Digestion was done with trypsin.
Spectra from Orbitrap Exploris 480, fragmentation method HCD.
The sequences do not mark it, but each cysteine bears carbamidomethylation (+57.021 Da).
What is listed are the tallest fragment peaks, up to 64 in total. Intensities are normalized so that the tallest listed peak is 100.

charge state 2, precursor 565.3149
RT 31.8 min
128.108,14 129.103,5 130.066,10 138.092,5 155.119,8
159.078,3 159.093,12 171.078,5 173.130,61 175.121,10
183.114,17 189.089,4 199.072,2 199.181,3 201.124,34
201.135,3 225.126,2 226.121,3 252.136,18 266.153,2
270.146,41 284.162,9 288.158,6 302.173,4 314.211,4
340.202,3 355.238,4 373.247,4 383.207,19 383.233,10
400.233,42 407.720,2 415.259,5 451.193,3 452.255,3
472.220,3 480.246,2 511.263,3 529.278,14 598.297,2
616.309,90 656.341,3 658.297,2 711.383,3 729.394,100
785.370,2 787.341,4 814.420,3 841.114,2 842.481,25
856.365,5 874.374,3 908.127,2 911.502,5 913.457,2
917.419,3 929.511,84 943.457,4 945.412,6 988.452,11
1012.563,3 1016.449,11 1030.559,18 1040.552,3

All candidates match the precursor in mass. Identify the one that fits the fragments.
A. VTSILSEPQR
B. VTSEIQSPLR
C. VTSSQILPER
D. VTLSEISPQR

VTSILSEPQR, option A. Tally of matched b and y ions: 10 for A, 6 for B, 6 for C and 7 for D.

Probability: 99%
Marked peaks:
* 171.078 = internal-TS-H2O
* 173.130 = a2
* 175.121 = y1
* 183.114 = b2-H2O
* 189.089 = internal-TS
* 201.124 = b2
* 226.121 = internal-PQ
* 270.146 = b3-H2O
* 284.162 = internal-TSI-H2O
* 288.158 = b3
* 302.173 = internal-TSI
* 314.211 = internal-SIL
* 383.207 = y3-NH3
* 383.233 = b4-H2O
* 400.233 = y3
* 415.259 = internal-TSIL
* 511.263 = y4-H2O
* 529.278 = y4
* 598.297 = y5-H2O
* 616.309 = y5
* 711.383 = y6-H2O
* 729.394 = y6
* 842.481 = y7
* 911.502 = y8-H2O
* 929.511 = y8
* 1030.559 = y9